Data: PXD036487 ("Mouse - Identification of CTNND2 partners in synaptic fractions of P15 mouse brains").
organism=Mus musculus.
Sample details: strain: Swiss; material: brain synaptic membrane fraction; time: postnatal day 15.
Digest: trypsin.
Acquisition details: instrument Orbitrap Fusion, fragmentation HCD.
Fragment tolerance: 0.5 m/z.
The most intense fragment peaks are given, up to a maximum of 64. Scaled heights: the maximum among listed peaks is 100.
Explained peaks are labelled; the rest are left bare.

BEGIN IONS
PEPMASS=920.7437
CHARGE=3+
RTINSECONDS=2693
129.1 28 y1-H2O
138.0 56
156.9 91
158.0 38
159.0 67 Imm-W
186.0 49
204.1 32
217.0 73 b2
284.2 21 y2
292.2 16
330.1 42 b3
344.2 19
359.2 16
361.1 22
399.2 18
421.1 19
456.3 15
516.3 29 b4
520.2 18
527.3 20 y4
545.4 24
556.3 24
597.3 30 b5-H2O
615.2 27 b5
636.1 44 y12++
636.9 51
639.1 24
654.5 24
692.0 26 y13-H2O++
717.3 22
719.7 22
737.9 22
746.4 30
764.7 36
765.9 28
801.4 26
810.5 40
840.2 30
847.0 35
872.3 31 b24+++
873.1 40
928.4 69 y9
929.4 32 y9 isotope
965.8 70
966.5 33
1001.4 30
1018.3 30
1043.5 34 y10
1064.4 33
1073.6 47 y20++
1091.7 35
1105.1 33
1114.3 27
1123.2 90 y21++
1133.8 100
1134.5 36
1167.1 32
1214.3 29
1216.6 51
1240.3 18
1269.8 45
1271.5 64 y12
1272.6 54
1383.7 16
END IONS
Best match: SELWVYKGQGPDEPMDGASGENEHK [very likely, 90%]
Mods: none; Error: -1.5 ppm; Backbone bonds with an ion: 10 of 24; Protein: Inositol 1,4,5-trisphosphate-gated calcium channel ITPR1 (Itpr1, P11881); Neutral mass: 2759.209 Da